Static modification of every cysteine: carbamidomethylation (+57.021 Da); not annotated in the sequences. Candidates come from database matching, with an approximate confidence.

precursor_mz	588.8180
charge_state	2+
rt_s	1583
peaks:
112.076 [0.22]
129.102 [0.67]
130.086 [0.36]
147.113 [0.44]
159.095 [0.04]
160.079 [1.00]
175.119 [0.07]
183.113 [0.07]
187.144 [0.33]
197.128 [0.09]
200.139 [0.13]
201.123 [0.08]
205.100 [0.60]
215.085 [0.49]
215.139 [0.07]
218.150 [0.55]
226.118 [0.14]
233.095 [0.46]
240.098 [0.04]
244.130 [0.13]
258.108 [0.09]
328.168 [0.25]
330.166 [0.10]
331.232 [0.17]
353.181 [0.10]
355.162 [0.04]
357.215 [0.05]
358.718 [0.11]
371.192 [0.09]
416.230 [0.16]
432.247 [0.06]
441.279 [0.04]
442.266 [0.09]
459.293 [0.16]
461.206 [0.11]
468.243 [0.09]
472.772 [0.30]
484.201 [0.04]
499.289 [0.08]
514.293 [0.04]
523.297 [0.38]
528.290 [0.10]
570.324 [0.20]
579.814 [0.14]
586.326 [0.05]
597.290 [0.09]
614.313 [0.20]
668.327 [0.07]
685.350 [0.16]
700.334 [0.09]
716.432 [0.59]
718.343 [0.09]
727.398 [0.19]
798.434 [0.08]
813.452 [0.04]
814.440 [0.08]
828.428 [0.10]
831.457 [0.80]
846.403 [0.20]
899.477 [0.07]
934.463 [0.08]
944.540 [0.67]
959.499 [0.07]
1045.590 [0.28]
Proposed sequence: MTLDKEQIAK (prob. 99%)
Modifications: none | Formula: C50H89N13O17S | Calculated monoisotopic mass: 1175.6220 Da | Mass error: -0.5 ppm | Share of listed intensity explained: 76% | Backbone bonds with an ion: 8 of 9 | Protein's organism: Homo sapiens | Stretches of unproven order: K5-E6
Assigned peaks: 831.457 [y7], 944.540 [y8], 129.102 [y1-18], 205.100 [a2], 716.432 [y6], 218.150 [y2], 215.085 [b2-18], 233.095 [b2], 147.113 [y1], 523.297 [y9^2], 130.086 [y1-17], 187.144 [TL-28 internal], 472.772 [y8^2], 1045.590 [y9], 328.168 [b3-18], 570.324 [y5-18], 846.403 [b7], 331.232 [y3], 416.230 [y7^2], 459.293 [y4], 579.814 [precursor-18^2], 244.130 [DK internal], 200.139 [y2-18], 461.206 [b4], 358.718 [y6^2], 353.181 [EQI-18 internal], 330.166 [TLD internal], 700.334 [b6-18], 258.108 [EQ internal], 371.192 [EQI internal], 442.266 [y4-17], 197.128 [TL-18 internal], 718.343 [b6], 201.123 [y2-17], 499.289 [KEQI internal], 215.139 [TL internal], 357.215 [LDK internal], 813.452 [y7-18], 514.293 [y9-18^2], 240.098 [EQ-18 internal], 441.279 [y4-18]

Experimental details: Source species: Homo sapiens. MS2 fragmentation method: HCD.